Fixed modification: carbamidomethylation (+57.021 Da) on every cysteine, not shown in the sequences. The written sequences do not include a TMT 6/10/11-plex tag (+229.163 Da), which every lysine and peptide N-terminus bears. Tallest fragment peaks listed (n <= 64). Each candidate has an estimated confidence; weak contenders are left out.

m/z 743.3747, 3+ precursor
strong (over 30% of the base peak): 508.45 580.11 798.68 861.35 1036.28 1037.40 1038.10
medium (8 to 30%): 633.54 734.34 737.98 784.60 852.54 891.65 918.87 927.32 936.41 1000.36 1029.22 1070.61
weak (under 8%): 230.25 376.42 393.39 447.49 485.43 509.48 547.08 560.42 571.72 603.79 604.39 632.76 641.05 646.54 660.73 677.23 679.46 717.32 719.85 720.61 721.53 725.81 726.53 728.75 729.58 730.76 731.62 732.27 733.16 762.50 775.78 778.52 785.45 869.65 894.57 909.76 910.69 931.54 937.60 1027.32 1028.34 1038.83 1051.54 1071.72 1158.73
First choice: YDGNVYENLFEWAK + a sodium ion in place of a proton (+21.982 Da) (site open) - fairly confident
Annotation: y1 376.42, y2 447.49, y3 633.54, y4 784.60, y5 931.54, y7 1158.73, y7^2+ 580.11, y12^2+ 861.35, y13^2+ 918.87, b1 393.39, b2 508.45, b4 679.46, b5 778.52, b7 1070.61, b11^2+ 798.68, b12^2+ 891.65, b13^2+ 927.32, b2 isotope 509.48, y4 isotope 785.45, b7 isotope 1071.72

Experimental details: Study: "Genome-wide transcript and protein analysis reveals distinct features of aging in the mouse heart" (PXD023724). Sample from Mus musculus. Sample conditions: strain: Diversity Outbred; material: heart; mixed in run: 10 mice of ages 6, 12 and 18 months, both sexes. The peptides result from digestion with trypsin. Instrument and fragmentation method: Orbitrap Fusion, CID. Expect fragment mass errors of up to 0.5 m/z.